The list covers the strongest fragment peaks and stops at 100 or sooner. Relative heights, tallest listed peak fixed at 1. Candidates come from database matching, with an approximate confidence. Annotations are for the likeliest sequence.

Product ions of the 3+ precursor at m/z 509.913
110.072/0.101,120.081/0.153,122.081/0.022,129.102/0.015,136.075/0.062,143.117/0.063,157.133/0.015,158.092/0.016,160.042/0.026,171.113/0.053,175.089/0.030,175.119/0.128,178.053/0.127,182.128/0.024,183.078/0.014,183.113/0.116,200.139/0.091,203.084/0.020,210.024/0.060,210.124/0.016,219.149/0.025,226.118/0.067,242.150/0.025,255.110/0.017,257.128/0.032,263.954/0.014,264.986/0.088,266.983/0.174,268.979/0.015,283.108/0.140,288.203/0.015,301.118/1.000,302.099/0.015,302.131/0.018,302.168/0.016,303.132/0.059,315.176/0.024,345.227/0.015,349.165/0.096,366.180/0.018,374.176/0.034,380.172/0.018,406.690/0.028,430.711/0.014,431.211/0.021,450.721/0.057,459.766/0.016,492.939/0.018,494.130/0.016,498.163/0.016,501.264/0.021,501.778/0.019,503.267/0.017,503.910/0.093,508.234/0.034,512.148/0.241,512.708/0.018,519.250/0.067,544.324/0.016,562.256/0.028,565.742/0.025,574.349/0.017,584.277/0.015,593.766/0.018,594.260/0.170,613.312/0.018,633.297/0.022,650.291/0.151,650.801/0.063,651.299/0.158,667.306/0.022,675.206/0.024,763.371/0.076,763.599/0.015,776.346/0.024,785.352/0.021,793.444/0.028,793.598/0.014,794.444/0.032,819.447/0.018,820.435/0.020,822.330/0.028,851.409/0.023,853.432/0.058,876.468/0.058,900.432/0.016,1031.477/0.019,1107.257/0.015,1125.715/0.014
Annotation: 110.07: H immonium; 158.09: y1-NH3; 175.12: y1; 200.14: a2; 210.12: b2-H2O; 374.18: b7-H2O++; 430.71: b8-H2O++; 431.21: b8-NH3++; 450.72: y7++; 503.91: p-H2O+++; 508.23: y8++; 519.25: y4; 565.74: y9++; 594.26: y10++; 650.29: y5; 650.80: y11++; 763.37: y6; 900.43: y7
Peptide matches:
1. QVLGN(deam)DHLMSQER | 98%
PTMs: deamidation on N5; Formula: C62H102N20O23S; Backbone bonds with an ion: 9 of 12; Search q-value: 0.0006; Protein match: Phycobilisome 32.1 kDa linker polypeptide, phycocyanin-associated, rod 2 (cpcC2, P73204); Species: Synechocystis sp.; Observed mass: 1526.717 Da

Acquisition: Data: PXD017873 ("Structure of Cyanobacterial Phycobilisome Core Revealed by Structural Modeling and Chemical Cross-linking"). Source organism: Synechocystis sp. PCC 6803 substr. GT-S. The sample: treatment: BS3 chemical cross-linking. Protease used: trypsin. Instrument = Q Exactive HF.